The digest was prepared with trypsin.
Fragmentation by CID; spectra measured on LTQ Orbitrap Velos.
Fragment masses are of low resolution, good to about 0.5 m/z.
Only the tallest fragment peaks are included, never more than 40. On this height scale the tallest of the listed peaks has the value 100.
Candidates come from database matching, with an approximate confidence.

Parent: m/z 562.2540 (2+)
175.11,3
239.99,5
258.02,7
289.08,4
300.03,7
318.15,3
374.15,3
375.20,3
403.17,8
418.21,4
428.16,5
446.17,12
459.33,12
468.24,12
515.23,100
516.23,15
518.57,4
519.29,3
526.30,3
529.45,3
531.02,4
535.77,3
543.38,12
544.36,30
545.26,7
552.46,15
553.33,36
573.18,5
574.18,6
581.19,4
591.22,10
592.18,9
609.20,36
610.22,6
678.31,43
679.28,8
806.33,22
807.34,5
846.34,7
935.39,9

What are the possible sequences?
STEQYPENR [0.99]

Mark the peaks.
175.11 → y1
258.02 → y4^2+
289.08 → y2
300.03 → b3-H2O
318.15 → b3
418.21 → y3
428.16 → b4-H2O
446.17 → b4
459.33 → y7-H2O^2+
468.24 → y7^2+
515.23 → y4
516.23 → y4 M+1
553.33 → p-H2O^2+
581.19 → a5
591.22 → b5-H2O
609.20 → b5
610.22 → b5 M+1
678.31 → y5
679.28 → y5 M+1
806.33 → y6
935.39 → y7